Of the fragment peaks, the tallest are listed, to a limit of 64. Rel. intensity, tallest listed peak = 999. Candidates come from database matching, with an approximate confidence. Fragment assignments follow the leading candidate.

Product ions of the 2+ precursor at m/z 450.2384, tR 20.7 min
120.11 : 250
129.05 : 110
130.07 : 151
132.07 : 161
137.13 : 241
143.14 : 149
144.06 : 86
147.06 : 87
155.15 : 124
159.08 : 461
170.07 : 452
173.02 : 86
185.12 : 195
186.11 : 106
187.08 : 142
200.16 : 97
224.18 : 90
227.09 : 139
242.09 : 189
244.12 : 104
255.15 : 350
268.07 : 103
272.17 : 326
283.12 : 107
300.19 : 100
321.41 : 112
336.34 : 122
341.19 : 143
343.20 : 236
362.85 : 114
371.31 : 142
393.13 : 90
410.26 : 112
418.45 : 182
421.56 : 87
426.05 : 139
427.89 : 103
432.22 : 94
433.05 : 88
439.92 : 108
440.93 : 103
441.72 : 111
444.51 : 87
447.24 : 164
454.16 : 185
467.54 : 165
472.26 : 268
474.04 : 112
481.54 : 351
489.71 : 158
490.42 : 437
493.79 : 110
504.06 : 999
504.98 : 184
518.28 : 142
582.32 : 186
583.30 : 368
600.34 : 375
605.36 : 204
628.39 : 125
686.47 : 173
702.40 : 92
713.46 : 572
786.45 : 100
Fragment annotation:
155.15 → y1 +K[Label:13C(6)15N(2)]
242.09 → y2 +S
343.20 → y3 +T
472.26 → y4 +E
600.34 → y5 +Q
713.46 → y6 +L
300.19 → b2 +WL
137.13 → y1-H2O
224.18 → y2-H2O
582.32 → y5-H2O
583.30 → y5-NH3
410.26 → b3-H2O
272.17 → a2
Top hit: WLQETSK[Label:13C(6)15N(2)]
Certainty: firm
Modified residues: a heavy SILAC label on K7; Chemical formula: C34[13C]6H62N8[15N]2O13; Theoretical neutral mass: 898.4640 Da; Error: -1.9 ppm; Share of listed intensity explained: 26%; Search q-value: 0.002; Source protein: Host cell factor 1 (HCFC1, P51610)

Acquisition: The sample derives from Homo sapiens. Peptides were generated by digestion with trypsin. These are HCD spectra acquired on Orbitrap Ascend. Fragments were measured at unit resolution, so match them within 0.5 m/z.